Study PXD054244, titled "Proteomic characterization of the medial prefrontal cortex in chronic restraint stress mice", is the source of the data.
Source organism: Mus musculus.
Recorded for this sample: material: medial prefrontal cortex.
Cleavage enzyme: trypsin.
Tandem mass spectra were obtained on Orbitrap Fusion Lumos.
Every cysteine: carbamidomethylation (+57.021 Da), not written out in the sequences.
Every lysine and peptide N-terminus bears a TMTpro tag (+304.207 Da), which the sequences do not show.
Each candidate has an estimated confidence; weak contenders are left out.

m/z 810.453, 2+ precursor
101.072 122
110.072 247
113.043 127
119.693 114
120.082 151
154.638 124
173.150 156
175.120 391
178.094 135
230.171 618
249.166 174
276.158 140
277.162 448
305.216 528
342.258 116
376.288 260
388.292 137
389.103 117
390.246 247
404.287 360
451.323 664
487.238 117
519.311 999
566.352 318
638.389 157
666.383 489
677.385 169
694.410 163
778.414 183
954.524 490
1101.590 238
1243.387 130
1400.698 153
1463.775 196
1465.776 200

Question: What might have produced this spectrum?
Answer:
- VDFPYQDK (very high, 99%)

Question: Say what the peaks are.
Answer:
immonium Q: 101.07
immonium F: 120.08
whole tag: 305.22
a1: 376.29
b1: 404.29
y1: 451.32
b2: 519.31
y2: 566.35
a3: 638.39
b3: 666.38
y3-NH3: 677.39
y3: 694.41
y5: 954.52
y6: 1101.59

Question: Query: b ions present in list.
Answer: b1, b2 and b3.

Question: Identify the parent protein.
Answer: Putative glutathione-specific gamma-glutamylcyclotransferase 2 (Chac2, Q9CQG1), residues 13 to 20.